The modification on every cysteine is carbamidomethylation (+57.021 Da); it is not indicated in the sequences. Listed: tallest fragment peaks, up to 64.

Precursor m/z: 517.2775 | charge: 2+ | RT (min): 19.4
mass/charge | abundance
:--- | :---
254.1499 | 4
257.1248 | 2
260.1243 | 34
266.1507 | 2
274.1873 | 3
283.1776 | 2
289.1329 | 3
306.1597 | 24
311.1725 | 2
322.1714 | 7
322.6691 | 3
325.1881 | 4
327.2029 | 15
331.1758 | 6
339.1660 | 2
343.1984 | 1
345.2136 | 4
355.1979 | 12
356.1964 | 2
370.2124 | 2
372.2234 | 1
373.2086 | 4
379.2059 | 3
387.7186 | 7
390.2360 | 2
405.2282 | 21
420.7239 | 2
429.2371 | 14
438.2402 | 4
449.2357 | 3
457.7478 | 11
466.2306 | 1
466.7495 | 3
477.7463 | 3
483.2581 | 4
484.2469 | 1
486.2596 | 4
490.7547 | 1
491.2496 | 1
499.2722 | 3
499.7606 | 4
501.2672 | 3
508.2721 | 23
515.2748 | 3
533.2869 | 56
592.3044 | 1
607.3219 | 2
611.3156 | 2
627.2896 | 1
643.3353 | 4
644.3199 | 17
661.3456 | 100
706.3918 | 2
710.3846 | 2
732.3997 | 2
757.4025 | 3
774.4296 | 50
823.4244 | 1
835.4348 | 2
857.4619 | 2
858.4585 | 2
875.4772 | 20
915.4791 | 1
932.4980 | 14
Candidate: TGTLQQVMR [high]
Modified residues: none; Elemental formula: C42H76N14O14S; Calculated mass: 1032.5386 Da; Precursor mass error: +1.8 ppm; Cleavages seen: 7 of 8; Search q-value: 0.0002; Protein's organism: Myxococcus xanthus; Precursor neutral mass: 1032.540 Da; Termini: one end was not made by the enzyme; Stretches of unproven order: M8-R9
Annotation:
y5: 661.3456
y4: 533.2869
y6: 774.4296
b3: 260.1243
y2: 306.1597
parent-H2O++: 508.2721
y3: 405.2282
y7: 875.4772
y5-NH3: 644.3199
y8: 932.4980
y7-H2O++: 429.2371
b4-H2O: 355.1979
y8-H2O++: 457.7478
y6++: 387.7186
y5++: 331.1758
y7++: 438.2402
b5-H2O: 483.2581
a4: 345.2136
b4: 373.2086
int TLQ-H2O: 325.1881
y6-NH3: 757.4025
y8++: 466.7495
y6-NH3++: 379.2059
y2-NH3: 289.1329
y4-H2O: 515.2748
b5: 501.2672
int QQ: 257.1248
y7-NH3: 858.4585
b7-H2O: 710.3846
y7-H2O: 857.4619
b6-H2O: 611.3156
int TLQ: 343.1984
y8-NH3: 915.4791

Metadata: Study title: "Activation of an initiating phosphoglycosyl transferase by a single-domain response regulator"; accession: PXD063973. Biological source: Myxococcus xanthus DK 1622. Sample conditions: strain: DK1622 background; material: cells. Digestion: trypsin. MS/MS on Orbitrap Exploris 480, fragmentation by HCD.